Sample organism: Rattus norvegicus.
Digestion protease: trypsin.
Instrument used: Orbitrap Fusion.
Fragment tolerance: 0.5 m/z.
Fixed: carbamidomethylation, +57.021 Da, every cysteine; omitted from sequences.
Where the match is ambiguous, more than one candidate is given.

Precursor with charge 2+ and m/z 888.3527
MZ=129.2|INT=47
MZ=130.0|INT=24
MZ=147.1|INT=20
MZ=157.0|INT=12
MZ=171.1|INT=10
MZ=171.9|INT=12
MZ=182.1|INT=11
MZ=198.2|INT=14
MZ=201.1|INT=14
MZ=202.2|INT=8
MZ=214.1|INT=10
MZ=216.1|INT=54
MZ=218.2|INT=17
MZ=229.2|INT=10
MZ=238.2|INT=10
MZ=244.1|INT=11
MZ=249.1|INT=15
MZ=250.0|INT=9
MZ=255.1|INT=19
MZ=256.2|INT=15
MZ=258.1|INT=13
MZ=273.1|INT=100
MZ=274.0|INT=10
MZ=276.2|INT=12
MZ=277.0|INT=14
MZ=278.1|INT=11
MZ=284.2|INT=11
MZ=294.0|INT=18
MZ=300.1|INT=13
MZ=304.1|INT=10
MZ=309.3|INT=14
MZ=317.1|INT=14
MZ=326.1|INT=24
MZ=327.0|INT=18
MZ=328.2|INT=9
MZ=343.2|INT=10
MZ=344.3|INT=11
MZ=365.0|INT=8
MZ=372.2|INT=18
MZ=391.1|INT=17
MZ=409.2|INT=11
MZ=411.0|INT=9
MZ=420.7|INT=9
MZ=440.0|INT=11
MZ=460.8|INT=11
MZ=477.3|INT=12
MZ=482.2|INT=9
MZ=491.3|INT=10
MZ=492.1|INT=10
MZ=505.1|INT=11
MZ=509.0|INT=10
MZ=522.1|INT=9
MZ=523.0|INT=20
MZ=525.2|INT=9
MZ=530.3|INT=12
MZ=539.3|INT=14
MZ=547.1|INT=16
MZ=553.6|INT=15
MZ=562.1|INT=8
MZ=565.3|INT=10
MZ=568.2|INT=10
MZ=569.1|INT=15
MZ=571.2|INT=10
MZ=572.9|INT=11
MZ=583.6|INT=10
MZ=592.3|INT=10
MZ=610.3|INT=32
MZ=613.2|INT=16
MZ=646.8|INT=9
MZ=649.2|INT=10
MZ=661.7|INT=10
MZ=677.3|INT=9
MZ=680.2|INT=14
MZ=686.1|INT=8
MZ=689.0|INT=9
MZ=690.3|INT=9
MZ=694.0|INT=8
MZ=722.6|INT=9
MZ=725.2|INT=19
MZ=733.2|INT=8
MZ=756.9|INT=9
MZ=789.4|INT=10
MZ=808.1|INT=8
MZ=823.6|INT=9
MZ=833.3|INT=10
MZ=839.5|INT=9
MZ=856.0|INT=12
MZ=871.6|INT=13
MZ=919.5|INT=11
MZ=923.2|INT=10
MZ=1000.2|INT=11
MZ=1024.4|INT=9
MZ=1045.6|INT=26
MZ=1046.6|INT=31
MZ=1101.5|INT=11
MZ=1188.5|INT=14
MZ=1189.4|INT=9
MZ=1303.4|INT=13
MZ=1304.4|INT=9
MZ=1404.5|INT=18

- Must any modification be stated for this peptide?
  The answer is no.

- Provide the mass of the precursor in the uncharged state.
  Computed: 1774.691 Da. Method: (m/z − 1.00728) × 2.

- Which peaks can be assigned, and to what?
  y1 147.1, y2 294.0, y3 409.2, y5 610.3, y6 725.2, y8 1000.2, y9 1101.5, y10 1188.5, y11 1303.4, y12 1404.5, b2 216.1, b3 273.1, b4 372.2, y1-H2O 129.2, y2-H2O 276.2, y3-H2O 391.1, b3-H2O 255.1, b6-NH3 571.2, y10 M+1 1189.4, y11 M+1 1304.4

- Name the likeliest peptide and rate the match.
    TNGVTDSTCDDSNDFK, 0.99

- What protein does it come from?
  RCR-type E3 ubiquitin transferase (Mycbp2, A0A8I6A2N3), residues 3134 to 3149.

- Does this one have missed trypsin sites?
  No missed cleavages.

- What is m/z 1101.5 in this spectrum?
  What appears at m/z 1101.5 is y9, namely the last 9 residues (TCDDSNDFK), charge 1+.

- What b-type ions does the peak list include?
  b2, b3 and b4.